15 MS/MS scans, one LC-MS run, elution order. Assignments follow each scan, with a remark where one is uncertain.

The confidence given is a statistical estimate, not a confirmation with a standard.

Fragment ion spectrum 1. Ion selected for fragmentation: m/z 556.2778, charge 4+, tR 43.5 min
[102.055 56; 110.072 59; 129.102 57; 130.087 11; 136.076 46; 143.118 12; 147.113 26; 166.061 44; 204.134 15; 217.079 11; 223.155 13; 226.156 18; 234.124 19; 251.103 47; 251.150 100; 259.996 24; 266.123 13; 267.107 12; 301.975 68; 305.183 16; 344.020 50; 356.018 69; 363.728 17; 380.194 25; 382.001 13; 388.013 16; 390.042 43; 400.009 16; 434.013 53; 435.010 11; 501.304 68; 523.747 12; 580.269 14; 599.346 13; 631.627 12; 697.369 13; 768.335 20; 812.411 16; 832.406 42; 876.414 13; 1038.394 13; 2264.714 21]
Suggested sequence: IHEAEEEADWREPKPVTGK selected as M+1
Confidence: 99%
Competing matches: -
Labelled peaks: 102.055 -> imm. E; 110.072 -> imm. H; 129.102 -> y1-H2O; 130.087 -> y1-NH3; 147.113 -> y1; 204.134 -> y2; 223.155 -> a2; 251.150 -> b2; 305.183 -> y3; 363.728 -> y7²⁺; 380.194 -> b3; 501.304 -> y5; 580.269 -> b5; 599.346 -> y10²⁺; 812.411 -> y14-H2O²⁺

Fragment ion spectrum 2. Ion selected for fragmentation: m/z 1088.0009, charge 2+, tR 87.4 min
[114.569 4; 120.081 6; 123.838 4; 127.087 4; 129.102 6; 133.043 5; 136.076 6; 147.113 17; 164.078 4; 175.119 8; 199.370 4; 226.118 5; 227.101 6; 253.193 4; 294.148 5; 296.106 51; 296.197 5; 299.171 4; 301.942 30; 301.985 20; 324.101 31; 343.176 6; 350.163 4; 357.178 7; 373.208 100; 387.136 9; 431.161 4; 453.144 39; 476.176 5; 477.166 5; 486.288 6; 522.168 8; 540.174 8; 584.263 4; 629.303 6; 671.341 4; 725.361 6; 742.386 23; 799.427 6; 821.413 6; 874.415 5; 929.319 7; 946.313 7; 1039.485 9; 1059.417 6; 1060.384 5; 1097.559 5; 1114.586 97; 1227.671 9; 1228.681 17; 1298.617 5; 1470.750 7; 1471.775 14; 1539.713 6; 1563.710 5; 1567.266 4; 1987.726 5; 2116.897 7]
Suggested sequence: C[+57.0215]YESYNELPAFQNALPEK selected as M+2
Confidence: 99%
Competing matches: -
Labelled peaks: 120.081 -> imm. F; 129.102 -> y1-H2O; 133.043 -> a1; 136.076 -> imm. Y; 147.113 -> y1; 227.101 -> int PE; 296.106 -> a2; 299.171 -> int NAL; 324.101 -> b2; 357.178 -> int NEL; 373.208 -> y3; 453.144 -> b3; 486.288 -> y4; 522.168 -> b4-H2O; 540.174 -> b4; 629.303 -> int PAFQNA; 799.427 -> y7; 946.313 -> b7; 1059.417 -> b8; 1097.559 -> y10-NH3; 1114.586 -> y10; 1227.671 -> y11; 1228.681 -> y11 iso1; 1470.750 -> y13

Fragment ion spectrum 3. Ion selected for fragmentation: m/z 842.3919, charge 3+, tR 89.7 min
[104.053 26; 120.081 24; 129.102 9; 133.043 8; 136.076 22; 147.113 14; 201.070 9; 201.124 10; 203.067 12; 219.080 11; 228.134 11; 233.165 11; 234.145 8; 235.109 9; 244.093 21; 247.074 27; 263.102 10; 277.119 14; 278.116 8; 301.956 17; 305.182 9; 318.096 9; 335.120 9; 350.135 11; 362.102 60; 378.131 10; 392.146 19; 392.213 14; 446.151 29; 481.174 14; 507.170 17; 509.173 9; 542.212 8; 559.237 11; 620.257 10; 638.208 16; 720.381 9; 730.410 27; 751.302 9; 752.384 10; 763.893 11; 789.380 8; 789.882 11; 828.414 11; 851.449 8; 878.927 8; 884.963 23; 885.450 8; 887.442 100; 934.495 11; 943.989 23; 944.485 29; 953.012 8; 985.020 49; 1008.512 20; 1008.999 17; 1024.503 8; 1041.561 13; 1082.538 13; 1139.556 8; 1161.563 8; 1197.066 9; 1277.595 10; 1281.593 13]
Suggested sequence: MDDFELPVTSIDHYNNGLASASK selected as M+1
Confidence: 99%
Competing matches: -
Labelled peaks: 104.053 -> imm. M; 120.081 -> imm. F; 129.102 -> y1-H2O; 136.076 -> imm. Y; 147.113 -> y1; 201.124 -> int VT; 219.080 -> a2; 234.145 -> y2; 235.109 -> int DF-CO; 247.074 -> b2; 263.102 -> int DF; 277.119 -> int FE; 278.116 -> int YN; 305.182 -> y3; 362.102 -> b3; 378.131 -> int DDF; 392.146 -> int DFE; 392.213 -> y4; 481.174 -> a4; 507.170 -> int DDFE; 509.173 -> b4; 638.208 -> b5; 751.302 -> b6; 789.380 -> y15²⁺; 789.882 -> y15²⁺ iso1; 878.927 -> y17-NH3²⁺; 887.442 -> y17²⁺; 943.989 -> y18²⁺; 944.485 -> y18²⁺ iso1; 1008.512 -> y19²⁺; 1024.503 -> y10; 1139.556 -> y21²⁺; 1161.563 -> y11; 1197.066 -> y22²⁺

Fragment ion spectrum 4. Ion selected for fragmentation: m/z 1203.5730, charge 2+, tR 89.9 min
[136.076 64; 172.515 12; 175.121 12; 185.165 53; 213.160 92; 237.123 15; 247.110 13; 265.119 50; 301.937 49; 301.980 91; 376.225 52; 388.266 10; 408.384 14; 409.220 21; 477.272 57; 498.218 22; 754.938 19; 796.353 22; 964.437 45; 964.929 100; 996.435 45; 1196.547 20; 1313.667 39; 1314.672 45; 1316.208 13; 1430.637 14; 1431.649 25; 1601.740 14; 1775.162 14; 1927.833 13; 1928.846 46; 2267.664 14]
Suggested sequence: IVYTPN[+0.9840]DAVSFTVAESNADFSR selected as M+2
Confidence: 90%
Competing matches: -
Labelled peaks: 136.076 -> imm. Y; 175.121 -> y1; 185.165 -> a2; 213.160 -> b2; 237.123 -> int YT-CO; 247.110 -> int YT-H2O; 265.119 -> int YT; 376.225 -> b3; 409.220 -> y3; 477.272 -> b4; 498.218 -> int PN[+0.9840]DAV; 796.353 -> y7; 964.437 -> y18²⁺; 996.435 -> y9; 1196.547 -> y11; 1430.637 -> y13; 1431.649 -> y13 iso1; 1927.833 -> y18; 1928.846 -> y18 iso1

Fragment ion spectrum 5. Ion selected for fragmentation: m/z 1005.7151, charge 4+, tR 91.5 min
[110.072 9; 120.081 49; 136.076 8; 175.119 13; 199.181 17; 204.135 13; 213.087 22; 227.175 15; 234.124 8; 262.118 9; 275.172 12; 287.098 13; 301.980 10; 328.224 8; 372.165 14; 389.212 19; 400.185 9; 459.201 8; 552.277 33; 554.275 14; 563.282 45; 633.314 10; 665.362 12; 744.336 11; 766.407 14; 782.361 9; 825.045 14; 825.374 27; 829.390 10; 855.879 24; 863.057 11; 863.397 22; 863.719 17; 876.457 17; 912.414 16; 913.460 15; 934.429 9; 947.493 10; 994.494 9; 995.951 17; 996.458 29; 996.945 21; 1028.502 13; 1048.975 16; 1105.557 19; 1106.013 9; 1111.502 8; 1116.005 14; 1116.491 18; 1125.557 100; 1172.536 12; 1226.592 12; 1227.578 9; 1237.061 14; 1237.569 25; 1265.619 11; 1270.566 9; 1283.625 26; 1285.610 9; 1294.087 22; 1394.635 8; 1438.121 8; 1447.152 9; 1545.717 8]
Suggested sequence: AYHSLFM[+15.9949]HNMC[+57.0215]IRPTPEELEN[+0.9840]FGTPDFTIYNAGK selected as M+2
Confidence: 35%
Competing matches: AYHSLFMHNM[+15.9949]C[+57.0215]IRPTPEELENFGTPDFTIYNAGK selected as M+3 (prob. 30%); AYHSLFM[+15.9949]HNMC[+57.0215]IRPTPEELENFGTPDFTIYNAGK selected as M+3 (prob. 25%)
Labelled peaks (first sequence): 110.072 -> imm. H; 120.081 -> imm. F; 136.076 -> imm. Y; 204.135 -> y2; 213.087 -> int PD; 275.172 -> y3; 372.165 -> b3; 389.212 -> y4; 459.201 -> b4; 552.277 -> y5; 554.275 -> b5-H2O; 563.282 -> y10²⁺; 633.314 -> y12-H2O²⁺; 665.362 -> y6; 744.336 -> b18³⁺; 766.407 -> y7; 825.045 -> b20³⁺; 825.374 -> b20³⁺ iso1; 863.397 -> b21³⁺; 912.414 -> b22³⁺; 913.460 -> y8; 1028.502 -> y9; 1116.005 -> b18²⁺; 1125.557 -> y10; 1172.536 -> b19²⁺; 1226.592 -> y11; 1237.061 -> b20²⁺; 1237.569 -> b20²⁺ iso1; 1265.619 -> y12-H2O; 1283.625 -> y12; 1438.121 -> b24-H2O²⁺; 1447.152 -> b24²⁺; 1545.717 -> y14

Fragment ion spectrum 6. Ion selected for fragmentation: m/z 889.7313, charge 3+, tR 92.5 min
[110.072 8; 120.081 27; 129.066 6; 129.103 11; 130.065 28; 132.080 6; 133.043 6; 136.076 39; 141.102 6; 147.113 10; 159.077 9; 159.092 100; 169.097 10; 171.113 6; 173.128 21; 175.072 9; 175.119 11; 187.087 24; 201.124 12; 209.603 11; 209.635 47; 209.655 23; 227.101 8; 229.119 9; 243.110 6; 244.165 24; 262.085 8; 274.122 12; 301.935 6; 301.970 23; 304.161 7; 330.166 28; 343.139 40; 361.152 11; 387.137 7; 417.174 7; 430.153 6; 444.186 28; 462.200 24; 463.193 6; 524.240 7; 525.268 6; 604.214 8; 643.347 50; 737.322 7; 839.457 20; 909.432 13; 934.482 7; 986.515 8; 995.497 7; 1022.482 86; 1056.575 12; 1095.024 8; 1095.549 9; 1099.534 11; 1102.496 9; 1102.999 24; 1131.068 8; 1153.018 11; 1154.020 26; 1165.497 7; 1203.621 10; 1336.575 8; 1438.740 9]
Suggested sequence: SSWTC[+57.0215]PEGYC[+57.0215]PHFNLSVPLEER selected as M+2
Confidence: 90%
Competing matches: -
Labelled peaks: 110.072 -> imm. H; 120.081 -> imm. F; 133.043 -> imm. C(cam); 136.076 -> imm. Y; 159.092 -> imm. W; 173.128 -> int LS-CO; 175.072 -> b2; 175.119 -> y1; 201.124 -> int LS; 227.101 -> int PE; 262.085 -> int TC[+57.0215]; 304.161 -> y2; 343.139 -> b3-H2O; 361.152 -> b3; 444.186 -> b4-H2O; 462.200 -> b4; 604.214 -> b5-H2O; 643.347 -> y5; 909.432 -> y15²⁺; 1022.482 -> y17²⁺; 1056.575 -> y9; 1102.496 -> y18²⁺; 1102.999 -> y18²⁺ iso1; 1153.018 -> y19²⁺; 1203.621 -> y10

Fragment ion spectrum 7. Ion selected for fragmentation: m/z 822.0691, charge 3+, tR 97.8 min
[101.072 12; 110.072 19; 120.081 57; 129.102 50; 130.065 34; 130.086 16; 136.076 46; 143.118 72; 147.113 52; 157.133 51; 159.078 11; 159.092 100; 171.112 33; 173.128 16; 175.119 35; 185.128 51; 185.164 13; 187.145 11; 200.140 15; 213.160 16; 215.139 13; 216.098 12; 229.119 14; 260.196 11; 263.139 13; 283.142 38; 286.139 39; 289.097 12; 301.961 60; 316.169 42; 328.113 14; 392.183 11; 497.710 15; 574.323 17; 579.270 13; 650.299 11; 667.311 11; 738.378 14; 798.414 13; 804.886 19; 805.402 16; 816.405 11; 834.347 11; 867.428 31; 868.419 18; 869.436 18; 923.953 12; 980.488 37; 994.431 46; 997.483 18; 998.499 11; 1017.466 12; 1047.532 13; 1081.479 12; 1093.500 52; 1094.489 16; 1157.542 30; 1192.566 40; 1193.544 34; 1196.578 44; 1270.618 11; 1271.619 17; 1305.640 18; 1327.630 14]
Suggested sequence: LHNNTSPDDVVIC[+57.0215]QALM[+15.9949]DYIK selected as M+2
Confidence: 99%
Competing matches: -
Labelled peaks: 101.072 -> imm. Q; 110.072 -> imm. H; 129.102 -> y1-H2O; 130.086 -> y1-NH3; 136.076 -> imm. Y; 147.113 -> y1; 260.196 -> y2; 286.139 -> int TSP; 328.113 -> int PDD; 392.183 -> int DYI; 497.710 -> b9²⁺; 579.270 -> y9²⁺; 650.299 -> b6-NH3; 667.311 -> b6; 798.414 -> y6; 869.436 -> y7; 980.488 -> y8-NH3; 994.431 -> b9; 997.483 -> y8; 1093.500 -> b10; 1157.542 -> y9; 1192.566 -> b11; 1270.618 -> y10; 1271.619 -> y10 iso1; 1305.640 -> b12

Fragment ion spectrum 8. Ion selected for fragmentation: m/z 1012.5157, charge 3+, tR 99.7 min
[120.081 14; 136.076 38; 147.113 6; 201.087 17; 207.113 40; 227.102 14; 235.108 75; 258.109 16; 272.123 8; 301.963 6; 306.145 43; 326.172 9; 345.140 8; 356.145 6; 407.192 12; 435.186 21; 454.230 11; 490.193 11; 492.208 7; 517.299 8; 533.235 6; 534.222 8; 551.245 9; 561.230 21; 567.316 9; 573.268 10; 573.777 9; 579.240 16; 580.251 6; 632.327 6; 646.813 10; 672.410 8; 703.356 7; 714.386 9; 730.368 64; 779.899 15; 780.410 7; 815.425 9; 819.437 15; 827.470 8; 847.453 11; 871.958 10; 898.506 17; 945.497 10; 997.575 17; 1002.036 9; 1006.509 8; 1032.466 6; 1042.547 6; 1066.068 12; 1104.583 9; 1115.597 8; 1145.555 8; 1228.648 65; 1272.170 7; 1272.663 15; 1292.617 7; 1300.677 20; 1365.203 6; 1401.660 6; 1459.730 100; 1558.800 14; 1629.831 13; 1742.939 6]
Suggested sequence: YAAEGSPEVQLFLAVPEEGSISKDELQK selected as M+1
Confidence: 99%
Competing matches: -
Labelled peaks: 120.081 -> imm. F; 136.076 -> imm. Y; 147.113 -> y1; 201.087 -> int AE; 207.113 -> a2; 227.102 -> int PE; 235.108 -> b2; 258.109 -> int AEG; 272.123 -> int AAE; 306.145 -> b3; 326.172 -> int PEV; 345.140 -> int AEGS; 356.145 -> int PEE; 407.192 -> a4; 435.186 -> b4; 454.230 -> int PEVQ; 492.208 -> b5; 517.299 -> y4; 551.245 -> a6; 561.230 -> b6-H2O; 567.316 -> int PEVQL; 579.240 -> b6; 632.327 -> y5; 714.386 -> int PEVQLF; 730.368 -> y13²⁺; 779.899 -> y14²⁺; 815.425 -> y15²⁺; 847.453 -> y7; 871.958 -> y16²⁺; 945.497 -> y17²⁺; 1002.036 -> y18²⁺; 1006.509 -> p-NH3³⁺; 1032.466 -> b10; 1066.068 -> y19²⁺; 1104.583 -> y10; 1115.597 -> y20²⁺; 1145.555 -> b11; 1228.648 -> y22²⁺; 1272.170 -> y23²⁺; 1272.663 -> y23²⁺ iso1; 1292.617 -> b12; 1300.677 -> y24²⁺; 1365.203 -> y25²⁺; 1459.730 -> y13; 1558.800 -> y14; 1629.831 -> y15; 1742.939 -> y16

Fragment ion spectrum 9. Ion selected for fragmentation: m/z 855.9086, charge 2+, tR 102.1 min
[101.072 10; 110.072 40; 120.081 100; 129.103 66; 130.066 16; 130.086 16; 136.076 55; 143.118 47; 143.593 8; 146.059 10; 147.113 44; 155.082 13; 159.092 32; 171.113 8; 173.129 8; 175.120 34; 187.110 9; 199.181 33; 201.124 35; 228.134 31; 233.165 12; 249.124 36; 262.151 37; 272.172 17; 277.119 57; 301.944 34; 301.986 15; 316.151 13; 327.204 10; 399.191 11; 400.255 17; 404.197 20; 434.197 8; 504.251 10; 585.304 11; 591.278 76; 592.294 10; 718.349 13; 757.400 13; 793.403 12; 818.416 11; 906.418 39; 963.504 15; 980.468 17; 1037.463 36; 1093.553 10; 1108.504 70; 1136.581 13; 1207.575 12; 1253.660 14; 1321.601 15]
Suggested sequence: EFLNVAMSIDPEW[+31.9898]K
Confidence: 55%
Competing matches: EFINVAMSIDPEW[+31.9898]K (prob. 30%)
Mass alone cannot separate the I and L versions.
Labelled peaks (first sequence): 120.081 -> imm. F; 129.103 -> y1-H2O; 130.086 -> y1-NH3; 143.118 -> int VA-CO; 147.113 -> y1; 159.092 -> imm. W; 171.113 -> int VA; 173.129 -> int SI-CO; 201.124 -> int SI; 228.134 -> int LN; 249.124 -> a2; 277.119 -> b2; 316.151 -> int SID; 327.204 -> int LNV; 504.251 -> b4; 585.304 -> b5-H2O; 591.278 -> y4; 906.418 -> y7; 1037.463 -> y8; 1108.504 -> y9; 1207.575 -> y10; 1321.601 -> y11

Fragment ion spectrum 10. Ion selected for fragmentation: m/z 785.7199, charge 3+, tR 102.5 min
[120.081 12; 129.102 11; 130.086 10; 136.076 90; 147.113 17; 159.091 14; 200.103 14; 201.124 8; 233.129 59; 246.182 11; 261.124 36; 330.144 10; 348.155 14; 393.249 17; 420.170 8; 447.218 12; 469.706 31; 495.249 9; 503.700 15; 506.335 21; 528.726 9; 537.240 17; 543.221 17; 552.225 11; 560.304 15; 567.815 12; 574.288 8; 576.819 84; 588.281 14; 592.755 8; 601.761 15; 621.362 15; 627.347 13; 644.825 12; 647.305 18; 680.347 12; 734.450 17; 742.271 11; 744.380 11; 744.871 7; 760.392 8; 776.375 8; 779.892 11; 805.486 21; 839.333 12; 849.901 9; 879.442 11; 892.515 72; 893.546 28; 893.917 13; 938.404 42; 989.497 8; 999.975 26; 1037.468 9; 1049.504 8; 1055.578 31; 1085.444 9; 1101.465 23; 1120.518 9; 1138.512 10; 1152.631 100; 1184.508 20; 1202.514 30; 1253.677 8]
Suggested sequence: VPHM[+15.9949]LDNDYTPYSALDIFVK selected as M+1
Confidence: 98%
Competing matches: -
Labelled peaks: 120.081 -> imm. F; 129.102 -> y1-H2O; 130.086 -> y1-NH3; 136.076 -> imm. Y; 147.113 -> y1; 233.129 -> int PY-CO; 246.182 -> y2; 261.124 -> int PY; 330.144 -> int PYS-H2O; 348.155 -> int PYS; 393.249 -> y3; 469.706 -> b8²⁺; 506.335 -> y4; 567.815 -> y10-H2O²⁺; 576.819 -> y10²⁺; 592.755 -> b10-H2O²⁺; 601.761 -> b10²⁺; 621.362 -> y5; 627.347 -> y11²⁺; 647.305 -> int PYSALD; 734.450 -> y6; 805.486 -> y7; 892.515 -> y8; 938.404 -> b8; 1037.468 -> b9-CH4SO; 1055.578 -> y9; 1101.465 -> b9; 1138.512 -> b10-CH4SO; 1152.631 -> y10; 1184.508 -> b10-H2O; 1202.514 -> b10; 1253.677 -> y11

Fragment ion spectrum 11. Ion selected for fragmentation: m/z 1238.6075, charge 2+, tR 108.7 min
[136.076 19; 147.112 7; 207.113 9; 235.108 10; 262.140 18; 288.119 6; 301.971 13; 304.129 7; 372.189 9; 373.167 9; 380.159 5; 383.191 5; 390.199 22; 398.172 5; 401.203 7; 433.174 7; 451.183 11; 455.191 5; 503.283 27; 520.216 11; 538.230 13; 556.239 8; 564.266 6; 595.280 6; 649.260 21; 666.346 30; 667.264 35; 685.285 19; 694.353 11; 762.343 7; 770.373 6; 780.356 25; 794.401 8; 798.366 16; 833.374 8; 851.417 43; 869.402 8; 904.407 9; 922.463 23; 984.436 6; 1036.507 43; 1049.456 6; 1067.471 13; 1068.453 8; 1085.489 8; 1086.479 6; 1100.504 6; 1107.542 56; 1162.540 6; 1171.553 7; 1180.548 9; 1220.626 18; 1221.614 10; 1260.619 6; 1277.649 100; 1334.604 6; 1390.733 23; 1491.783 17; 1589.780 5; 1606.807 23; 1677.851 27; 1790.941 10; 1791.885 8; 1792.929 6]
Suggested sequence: SFYGTEIADTIGLANAGQYLQDK selected as M+1
Confidence: 99%
Competing matches: -
Labelled peaks: 136.076 -> imm. Y; 147.112 -> y1; 207.113 -> a2; 235.108 -> b2; 262.140 -> y2; 288.119 -> int GTE; 372.189 -> y3-H2O; 373.167 -> y3-NH3; 380.159 -> b3-H2O; 390.199 -> y3; 398.172 -> b3; 401.203 -> int GTEI; 451.183 -> int YGTE; 455.191 -> b4; 503.283 -> y4; 538.230 -> b5-H2O; 556.239 -> b5; 666.346 -> y5; 685.285 -> b6; 770.373 -> a7; 780.356 -> b7-H2O; 794.401 -> y6; 798.366 -> b7; 851.417 -> y7; 869.402 -> b8; 922.463 -> y8; 984.436 -> b9; 1036.507 -> y9; 1067.471 -> b10-H2O; 1085.489 -> b10; 1107.542 -> y10; 1180.548 -> b11-H2O; 1220.626 -> y11; 1260.619 -> y12-NH3; 1277.649 -> y12; 1390.733 -> y13; 1491.783 -> y14; 1589.780 -> y15-NH3; 1606.807 -> y15; 1677.851 -> y16; 1790.941 -> y17

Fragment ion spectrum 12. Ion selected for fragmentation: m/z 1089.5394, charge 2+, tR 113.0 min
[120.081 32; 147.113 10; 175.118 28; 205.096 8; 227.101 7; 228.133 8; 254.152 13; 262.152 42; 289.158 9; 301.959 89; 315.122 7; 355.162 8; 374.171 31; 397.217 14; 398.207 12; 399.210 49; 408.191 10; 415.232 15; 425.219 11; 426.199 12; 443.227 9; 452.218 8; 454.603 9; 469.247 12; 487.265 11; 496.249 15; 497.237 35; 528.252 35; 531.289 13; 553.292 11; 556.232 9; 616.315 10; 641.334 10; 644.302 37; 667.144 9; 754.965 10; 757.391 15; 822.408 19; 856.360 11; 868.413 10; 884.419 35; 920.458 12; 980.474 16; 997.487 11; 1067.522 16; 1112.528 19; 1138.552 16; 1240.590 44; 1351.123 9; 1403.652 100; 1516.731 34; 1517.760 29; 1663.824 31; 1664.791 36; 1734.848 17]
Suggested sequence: AGNSLAFLYQDINELEHSR selected as M+1
Confidence: 99%
Competing matches: -
Labelled peaks: 120.081 -> imm. F; 175.118 -> y1; 228.133 -> int IN; 262.152 -> y2; 399.210 -> y3; 415.232 -> a5; 425.219 -> b5-H2O; 426.199 -> b5-NH3; 443.227 -> b5; 496.249 -> b6-H2O; 497.237 -> b6-NH3; 528.252 -> y4; 641.334 -> y5; 644.302 -> b7-NH3; 757.391 -> b8-NH3; 884.419 -> y7; 920.458 -> b9-NH3; 980.474 -> y8-NH3; 1112.528 -> y9; 1240.590 -> y10; 1403.652 -> y11; 1516.731 -> y12; 1663.824 -> y13; 1734.848 -> y14

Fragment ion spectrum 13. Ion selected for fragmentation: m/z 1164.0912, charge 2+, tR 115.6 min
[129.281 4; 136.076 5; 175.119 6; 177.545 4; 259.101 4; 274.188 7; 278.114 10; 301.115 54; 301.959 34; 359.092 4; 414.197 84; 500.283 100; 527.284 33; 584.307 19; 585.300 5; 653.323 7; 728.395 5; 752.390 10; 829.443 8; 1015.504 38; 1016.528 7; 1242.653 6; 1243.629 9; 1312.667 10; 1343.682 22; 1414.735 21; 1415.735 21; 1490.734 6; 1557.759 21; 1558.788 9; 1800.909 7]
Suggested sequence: [+43.0058]-EQLLGSVDVTNIGETLDPEVR
Confidence: 90%
Competing matches: -
Labelled peaks: 175.119 -> y1; 274.188 -> y2; 301.115 -> b2; 414.197 -> b3; 500.283 -> y4; 527.284 -> b4; 584.307 -> b5; 653.323 -> b6-H2O; 728.395 -> y6; 752.390 -> b7-H2O; 829.443 -> y7; 1015.504 -> y9; 1312.667 -> b12; 1343.682 -> y12; 1557.759 -> y14; 1800.909 -> y17

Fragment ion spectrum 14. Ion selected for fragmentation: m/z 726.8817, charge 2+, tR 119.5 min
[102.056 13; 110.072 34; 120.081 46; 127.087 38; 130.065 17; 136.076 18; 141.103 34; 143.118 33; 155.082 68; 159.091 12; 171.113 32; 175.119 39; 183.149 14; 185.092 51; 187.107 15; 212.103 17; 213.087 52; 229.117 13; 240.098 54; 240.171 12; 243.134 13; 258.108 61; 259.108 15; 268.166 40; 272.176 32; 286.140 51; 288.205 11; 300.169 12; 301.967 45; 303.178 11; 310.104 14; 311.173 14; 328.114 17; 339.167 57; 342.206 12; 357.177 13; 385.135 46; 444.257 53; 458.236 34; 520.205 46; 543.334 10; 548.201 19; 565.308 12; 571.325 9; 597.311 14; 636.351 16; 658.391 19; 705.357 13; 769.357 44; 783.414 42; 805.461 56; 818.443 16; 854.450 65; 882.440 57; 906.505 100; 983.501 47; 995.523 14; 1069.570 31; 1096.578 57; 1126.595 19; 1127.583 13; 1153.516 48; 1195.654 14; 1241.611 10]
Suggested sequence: EQVLEAFASW[+3.9949]LR
Confidence: 85%
Competing matches: -
Labelled peaks: 102.056 -> a1; 120.081 -> imm. F; 159.091 -> imm. W; 175.119 -> y1; 240.098 -> b2-H2O; 258.108 -> b2; 288.205 -> y2; 339.167 -> b3-H2O; 357.177 -> b3; 565.308 -> y4; 636.351 -> y5; 783.414 -> y6; 854.450 -> y7; 983.501 -> y8; 1096.578 -> y9; 1195.654 -> y10

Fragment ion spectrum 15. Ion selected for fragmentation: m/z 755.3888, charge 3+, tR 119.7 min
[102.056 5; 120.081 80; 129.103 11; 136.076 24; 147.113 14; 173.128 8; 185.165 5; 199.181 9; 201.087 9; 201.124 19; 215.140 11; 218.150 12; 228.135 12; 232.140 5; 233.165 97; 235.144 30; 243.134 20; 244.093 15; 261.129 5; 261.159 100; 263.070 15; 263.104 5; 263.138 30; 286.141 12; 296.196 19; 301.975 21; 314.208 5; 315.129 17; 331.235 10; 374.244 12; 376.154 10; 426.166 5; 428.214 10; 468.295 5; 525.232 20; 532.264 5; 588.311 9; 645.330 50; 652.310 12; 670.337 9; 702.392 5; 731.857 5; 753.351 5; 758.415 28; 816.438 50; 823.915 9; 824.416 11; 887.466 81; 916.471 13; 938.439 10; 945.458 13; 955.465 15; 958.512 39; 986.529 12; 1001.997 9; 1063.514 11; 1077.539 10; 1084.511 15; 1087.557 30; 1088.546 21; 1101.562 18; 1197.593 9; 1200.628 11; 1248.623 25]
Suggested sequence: FLINEALDM[+15.9949]IEAAGGSFHLAK selected as M+1
Confidence: 99%
Competing matches: -
Labelled peaks: 102.056 -> imm. E; 120.081 -> imm. F; 129.103 -> y1-H2O; 147.113 -> y1; 201.087 -> int EA; 201.124 -> y2-NH3; 215.140 -> int IE-CO; 218.150 -> y2; 228.135 -> int IN; 233.165 -> a2; 243.134 -> int IE; 244.093 -> int NE; 261.129 -> int M[+15.9949]I; 261.159 -> b2; 263.070 -> int DM[+15.9949]; 314.208 -> y3-NH3; 315.129 -> int NEA; 331.235 -> y3; 374.244 -> b3; 376.154 -> int LDM[+15.9949]; 428.214 -> int INEA; 468.295 -> y4; 702.392 -> y6; 731.857 -> y14²⁺; 816.438 -> y8; 823.915 -> y16²⁺; 824.416 -> y16²⁺ iso1; 887.466 -> y9; 916.471 -> b8; 945.458 -> y18²⁺; 958.512 -> y10; 1001.997 -> y19²⁺; 1063.514 -> b9; 1087.557 -> y11; 1200.628 -> y12

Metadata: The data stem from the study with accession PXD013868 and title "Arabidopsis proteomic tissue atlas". Taxon: Arabidopsis thaliana. Digestion was done with trypsin. Acquired on Q Exactive HF with HCD.